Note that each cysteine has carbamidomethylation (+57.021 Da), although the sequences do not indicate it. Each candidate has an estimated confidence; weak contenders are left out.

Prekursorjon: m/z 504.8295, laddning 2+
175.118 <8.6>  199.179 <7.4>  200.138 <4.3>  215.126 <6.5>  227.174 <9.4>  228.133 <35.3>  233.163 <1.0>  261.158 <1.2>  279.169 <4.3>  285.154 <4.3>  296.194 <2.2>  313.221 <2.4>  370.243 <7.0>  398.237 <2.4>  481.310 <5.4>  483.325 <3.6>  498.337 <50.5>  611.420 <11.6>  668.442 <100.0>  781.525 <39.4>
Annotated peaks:
mz,ion
175.12,y1
199.18,int IL-28
200.14,a3
227.17,int IL
228.13,b3
370.24,a5
398.24,b5
481.31,y4-17
498.34,y4
611.42,y5
668.44,y6
781.53,y7
Assignment: GGILGLPLIR
Confidence in the match: 90%
Also possible: none close
Mass error: -4.7 ppm
Intensity explained: 92%
Observed mass: 1007.644 Da

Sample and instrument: The sample: organism: Homo sapiens; material: dental calculus (ancient). Protease used: trypsin. These spectra were measured on Q Exactive HF.